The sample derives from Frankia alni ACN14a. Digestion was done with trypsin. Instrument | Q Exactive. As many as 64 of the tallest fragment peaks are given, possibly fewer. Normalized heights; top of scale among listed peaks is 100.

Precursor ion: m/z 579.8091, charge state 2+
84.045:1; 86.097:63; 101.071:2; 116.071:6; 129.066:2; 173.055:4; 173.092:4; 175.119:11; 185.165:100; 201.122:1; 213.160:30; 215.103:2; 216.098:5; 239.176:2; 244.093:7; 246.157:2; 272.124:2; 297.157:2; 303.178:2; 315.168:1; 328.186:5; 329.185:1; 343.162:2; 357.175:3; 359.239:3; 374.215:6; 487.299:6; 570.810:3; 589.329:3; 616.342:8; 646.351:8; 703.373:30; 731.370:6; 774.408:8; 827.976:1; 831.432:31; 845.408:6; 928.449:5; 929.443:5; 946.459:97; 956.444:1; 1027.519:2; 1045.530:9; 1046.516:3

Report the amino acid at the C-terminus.
R = arginine.

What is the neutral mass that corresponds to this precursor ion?
With 1.00728 as the proton mass, (m/z − 1.00728) × 2 = 1157.604 Da.

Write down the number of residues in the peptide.
Residue count: 10.

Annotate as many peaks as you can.
- 175.119: y1
- 303.178: y2
- 374.215: y3
- 487.299: y4
- 616.342: y5
- 731.370: y6
- 845.408: y7
- 946.459: y8
- 1045.530: y9
- 213.160: b2
- 928.449: y8-H2O
- 1027.519: y9-H2O
- 185.165: a2
- 570.810: precursor-H2O 2+
- 201.122: int. VT
- 216.098: int. TN
- 297.157: int. VTN-H2O
- 315.168: int. VTN
- 84.045: immonium E-H2O
- 86.097: immonium L/I
- 101.071: immonium Q

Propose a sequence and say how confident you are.
1) LVTNDEIAQR (almost certain)

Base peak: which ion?
The peak at m/z 185.165 comes from a2, that is, the first 2 residues (LV), charge 1+, minus CO.

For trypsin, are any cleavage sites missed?
No site was missed.

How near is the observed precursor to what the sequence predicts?
Expected m/z 579.8093; deviation -0.3 ppm.

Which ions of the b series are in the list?
b2.